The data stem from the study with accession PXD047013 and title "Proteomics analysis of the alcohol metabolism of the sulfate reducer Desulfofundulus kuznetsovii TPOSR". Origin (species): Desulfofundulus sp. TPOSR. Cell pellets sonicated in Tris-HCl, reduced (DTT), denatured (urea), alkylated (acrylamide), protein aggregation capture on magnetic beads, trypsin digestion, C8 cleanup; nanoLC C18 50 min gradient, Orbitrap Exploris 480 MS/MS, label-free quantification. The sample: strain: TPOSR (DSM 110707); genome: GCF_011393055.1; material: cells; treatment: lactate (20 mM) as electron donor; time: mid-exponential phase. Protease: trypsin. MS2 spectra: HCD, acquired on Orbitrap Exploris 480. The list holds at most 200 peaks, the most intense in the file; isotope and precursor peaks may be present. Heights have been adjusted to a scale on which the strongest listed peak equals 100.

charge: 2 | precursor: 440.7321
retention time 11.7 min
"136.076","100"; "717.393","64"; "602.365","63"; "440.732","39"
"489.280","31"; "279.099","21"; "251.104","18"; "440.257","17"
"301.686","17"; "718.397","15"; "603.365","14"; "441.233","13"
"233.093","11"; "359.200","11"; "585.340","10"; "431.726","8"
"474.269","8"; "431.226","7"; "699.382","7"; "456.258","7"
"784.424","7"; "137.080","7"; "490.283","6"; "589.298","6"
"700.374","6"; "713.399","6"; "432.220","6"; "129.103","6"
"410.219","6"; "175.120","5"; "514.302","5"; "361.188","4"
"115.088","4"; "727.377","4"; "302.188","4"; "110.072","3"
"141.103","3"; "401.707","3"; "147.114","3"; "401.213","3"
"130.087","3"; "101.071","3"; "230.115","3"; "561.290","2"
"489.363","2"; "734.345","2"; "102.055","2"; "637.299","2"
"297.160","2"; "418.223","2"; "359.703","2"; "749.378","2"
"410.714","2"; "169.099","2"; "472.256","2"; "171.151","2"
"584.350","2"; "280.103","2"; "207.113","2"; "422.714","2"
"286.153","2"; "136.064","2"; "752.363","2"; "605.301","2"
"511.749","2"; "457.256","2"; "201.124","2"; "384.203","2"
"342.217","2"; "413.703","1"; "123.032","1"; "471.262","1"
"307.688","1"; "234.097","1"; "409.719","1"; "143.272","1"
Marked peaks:
102.055,imm E
129.103,y1-18
130.087,y1-17
136.076,imm Y
137.080,imm Y isotope
147.114,y1
251.104,a2
279.099,b2
280.103,b2 isotope
286.153,int(RE)
301.686,y5^2+
302.188,y5^2+ isotope
359.200,y6^2+
359.703,y6^2+ isotope
431.726,parent-18^2+
432.220,parent-17^2+
440.732,parent^2+
441.233,parent^2+ isotope
456.258,int(LGRE)
472.256,y4-17
489.280,y4
490.283,y4 isotope
584.350,y5-18
585.340,y5-17
602.365,y5
603.365,y5 isotope
605.301,b5
699.382,y6-18
717.393,y6
718.397,y6 isotope
734.345,b6
Plausible peptides:
  YDLGREK | 95%
Modifications: none; Chemical formula: C38H61N11O13; Intensity explained: 75%; Bonds covered: 5 of 6; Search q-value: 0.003; Measured neutral mass: 879.450 Da; Stretches of unproven order: G4-R5